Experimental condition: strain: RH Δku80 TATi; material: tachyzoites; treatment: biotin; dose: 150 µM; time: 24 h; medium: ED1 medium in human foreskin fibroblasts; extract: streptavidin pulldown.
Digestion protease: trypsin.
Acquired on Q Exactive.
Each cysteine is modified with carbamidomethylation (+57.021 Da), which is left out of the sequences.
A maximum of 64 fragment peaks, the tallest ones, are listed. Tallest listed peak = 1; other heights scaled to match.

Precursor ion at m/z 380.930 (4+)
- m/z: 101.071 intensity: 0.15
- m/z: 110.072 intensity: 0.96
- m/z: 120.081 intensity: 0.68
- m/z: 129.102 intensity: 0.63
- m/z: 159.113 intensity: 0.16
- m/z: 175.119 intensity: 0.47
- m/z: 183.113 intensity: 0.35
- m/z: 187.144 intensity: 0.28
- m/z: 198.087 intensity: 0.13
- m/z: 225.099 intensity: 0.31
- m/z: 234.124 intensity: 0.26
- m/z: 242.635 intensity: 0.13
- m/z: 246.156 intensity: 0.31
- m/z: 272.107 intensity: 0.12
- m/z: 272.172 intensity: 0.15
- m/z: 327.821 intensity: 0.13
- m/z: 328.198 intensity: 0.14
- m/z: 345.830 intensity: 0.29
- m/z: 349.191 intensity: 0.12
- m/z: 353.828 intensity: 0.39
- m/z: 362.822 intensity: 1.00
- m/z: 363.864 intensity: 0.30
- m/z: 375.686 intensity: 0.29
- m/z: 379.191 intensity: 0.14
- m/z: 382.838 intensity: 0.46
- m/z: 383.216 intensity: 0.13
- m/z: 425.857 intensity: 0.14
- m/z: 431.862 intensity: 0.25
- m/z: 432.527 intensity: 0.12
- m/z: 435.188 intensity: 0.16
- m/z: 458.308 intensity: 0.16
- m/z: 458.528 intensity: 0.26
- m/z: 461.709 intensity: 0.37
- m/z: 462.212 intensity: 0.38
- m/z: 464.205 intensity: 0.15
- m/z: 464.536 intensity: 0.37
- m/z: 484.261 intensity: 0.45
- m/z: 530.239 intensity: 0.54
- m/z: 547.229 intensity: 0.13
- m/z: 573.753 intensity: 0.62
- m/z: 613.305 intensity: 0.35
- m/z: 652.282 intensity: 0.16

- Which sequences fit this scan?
  LNFSHGDHETHAR
Estimated probability: 99%

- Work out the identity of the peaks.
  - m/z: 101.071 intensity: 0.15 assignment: n/a
- m/z: 110.072 intensity: 0.96 assignment: H immonium
- m/z: 120.081 intensity: 0.68 assignment: F immonium
- m/z: 129.102 intensity: 0.63 assignment: n/a
- m/z: 159.113 intensity: 0.16 assignment: n/a
- m/z: 175.119 intensity: 0.47 assignment: y(1)
- m/z: 183.113 intensity: 0.35 assignment: n/a
- m/z: 187.144 intensity: 0.28 assignment: n/a
- m/z: 198.087 intensity: 0.13 assignment: n/a
- m/z: 225.099 intensity: 0.31 assignment: SH internal
- m/z: 234.124 intensity: 0.26 assignment: y(4)-NH3²⁺
- m/z: 242.635 intensity: 0.13 assignment: y(4)²⁺
- m/z: 246.156 intensity: 0.31 assignment: y(2)
- m/z: 272.107 intensity: 0.12 assignment: n/a
- m/z: 272.172 intensity: 0.15 assignment: n/a
- m/z: 327.821 intensity: 0.13 assignment: n/a
- m/z: 328.198 intensity: 0.14 assignment: n/a
- m/z: 345.830 intensity: 0.29 assignment: n/a
- m/z: 349.191 intensity: 0.12 assignment: n/a
- m/z: 353.828 intensity: 0.39 assignment: y(9)³⁺
- m/z: 362.822 intensity: 1.00 assignment: n/a
- m/z: 363.864 intensity: 0.30 assignment: n/a
- m/z: 375.686 intensity: 0.29 assignment: y(6)²⁺
- m/z: 379.191 intensity: 0.14 assignment: n/a
- m/z: 382.838 intensity: 0.46 assignment: y(10)³⁺
- m/z: 383.216 intensity: 0.13 assignment: y(3)
- m/z: 425.857 intensity: 0.14 assignment: b(11)³⁺
- m/z: 431.862 intensity: 0.25 assignment: y(11)³⁺
- m/z: 432.527 intensity: 0.12 assignment: n/a
- m/z: 435.188 intensity: 0.16 assignment: n/a
- m/z: 458.308 intensity: 0.16 assignment: n/a
- m/z: 458.528 intensity: 0.26 assignment: n/a
- m/z: 461.709 intensity: 0.37 assignment: y(8)²⁺
- m/z: 462.212 intensity: 0.38 assignment: y(8)²⁺ 13C
- m/z: 464.205 intensity: 0.15 assignment: n/a
- m/z: 464.536 intensity: 0.37 assignment: n/a
- m/z: 484.261 intensity: 0.45 assignment: y(4)
- m/z: 530.239 intensity: 0.54 assignment: y(9)²⁺
- m/z: 547.229 intensity: 0.13 assignment: n/a
- m/z: 573.753 intensity: 0.62 assignment: y(10)²⁺
- m/z: 613.305 intensity: 0.35 assignment: y(5)
- m/z: 652.282 intensity: 0.16 assignment: n/a

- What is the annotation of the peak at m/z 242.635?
  The identity of the m/z 242.635 peak is y(4)²⁺: the last 4 residues (THAR), charge 2+.

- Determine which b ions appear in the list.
  b11.

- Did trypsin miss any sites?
  Missed cleavages: none.